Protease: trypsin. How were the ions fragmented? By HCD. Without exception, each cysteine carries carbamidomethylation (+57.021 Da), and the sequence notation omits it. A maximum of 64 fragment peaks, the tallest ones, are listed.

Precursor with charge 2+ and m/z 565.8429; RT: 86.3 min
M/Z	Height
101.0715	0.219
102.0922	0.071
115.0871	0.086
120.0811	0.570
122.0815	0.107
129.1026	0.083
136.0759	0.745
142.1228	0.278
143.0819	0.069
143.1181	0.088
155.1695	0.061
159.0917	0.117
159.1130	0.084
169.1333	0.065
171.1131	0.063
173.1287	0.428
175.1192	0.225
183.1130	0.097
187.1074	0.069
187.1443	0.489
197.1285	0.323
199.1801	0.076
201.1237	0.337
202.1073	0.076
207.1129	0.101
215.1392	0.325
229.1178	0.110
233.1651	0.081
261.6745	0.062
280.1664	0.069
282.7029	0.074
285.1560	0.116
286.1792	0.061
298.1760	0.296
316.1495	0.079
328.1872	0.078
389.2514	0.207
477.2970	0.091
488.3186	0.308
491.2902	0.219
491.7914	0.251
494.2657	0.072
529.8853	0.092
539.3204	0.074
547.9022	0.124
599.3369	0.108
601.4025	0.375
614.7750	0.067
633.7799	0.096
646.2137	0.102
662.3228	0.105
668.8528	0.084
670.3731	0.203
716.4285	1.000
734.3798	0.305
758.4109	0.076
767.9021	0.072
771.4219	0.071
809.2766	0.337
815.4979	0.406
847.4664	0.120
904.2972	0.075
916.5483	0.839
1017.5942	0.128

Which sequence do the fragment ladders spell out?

The 2+ precursor at m/z 565.8429 corresponds to a neutral mass of 1129.671 Da.

From the C-terminus, the y series, with water plus one proton (19.018) as its origin:
y1 175.1192: +156.1014 = R
y3 389.2514: +214.1322 = perhaps L/I + T (order unknown)
y4 488.3186: +99.0672 = V
y5 601.4025: +113.0839 = L/I
y6 716.4285: +115.0260 = D
y7 815.4979: +99.0694 = V
y8 916.5483: +101.0504 = T
y9 1017.5942: +101.0459 = T
Taking the last y ion from MH+ leaves 113.08 = L/I

Putting the steps together: LTTVDLV[gap 214.1322]R. This is not a full sequence. Read L as L or I.

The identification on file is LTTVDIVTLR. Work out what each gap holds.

214.1322 = TL (calculated 214.132)
The whole peptide comes to 1129.671 Da, against 1129.671 measured.

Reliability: very high
Assignments:
y(1)	175.1192
y(3)	389.2514
y(4)	488.3186
y(5)	601.4025
y(6)	716.4285
y(7)	815.4979
y(8)	916.5483
y(9)	1017.5942
b(2)	215.1392
b(2)-H2O	197.1285
b(3)-H2O	298.1760
a(2)	187.1443
internal TV-CO	173.1287
internal TV-H2O	183.1130
internal TV	201.1237
internal DI	229.1178
internal TVD	316.1495
internal VDI	328.1872